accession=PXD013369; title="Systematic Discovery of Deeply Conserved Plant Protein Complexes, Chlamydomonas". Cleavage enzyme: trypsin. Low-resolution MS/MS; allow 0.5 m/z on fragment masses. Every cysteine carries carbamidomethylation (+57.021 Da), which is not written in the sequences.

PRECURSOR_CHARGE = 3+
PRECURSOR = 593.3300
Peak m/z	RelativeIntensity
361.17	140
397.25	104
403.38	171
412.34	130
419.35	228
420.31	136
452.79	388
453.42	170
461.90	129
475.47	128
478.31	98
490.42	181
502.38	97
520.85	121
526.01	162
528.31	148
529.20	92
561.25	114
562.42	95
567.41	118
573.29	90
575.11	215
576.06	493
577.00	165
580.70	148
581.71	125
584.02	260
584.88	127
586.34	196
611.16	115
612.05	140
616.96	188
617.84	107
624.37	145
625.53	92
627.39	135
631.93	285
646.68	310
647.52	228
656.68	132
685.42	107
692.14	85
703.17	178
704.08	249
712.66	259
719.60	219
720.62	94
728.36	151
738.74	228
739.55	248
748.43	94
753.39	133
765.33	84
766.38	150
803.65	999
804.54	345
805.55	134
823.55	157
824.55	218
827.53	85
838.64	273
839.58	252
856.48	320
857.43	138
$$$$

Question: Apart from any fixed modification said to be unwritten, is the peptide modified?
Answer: No modification to report.

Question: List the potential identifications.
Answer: ALVKPNVTVGATVMYSK (very strong)

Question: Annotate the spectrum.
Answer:
mz,ion
576.06,b12++
452.79,b9-H2O++
856.48,y8+
490.42,b10++
526.01,b11++
823.55,b8+
728.36,y6+
528.31,y4+
857.43,y8+ 13C
627.39,y5+
412.34,b4+ or b8++
461.90,b9++
397.25,y3+
478.31,y9++

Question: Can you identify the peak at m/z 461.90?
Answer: m/z 461.90, ion b9++, the first 9 residues (ALVKPNVTV), charge 2+.

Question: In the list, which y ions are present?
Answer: y3, y4, y5, y6, y8 and y9.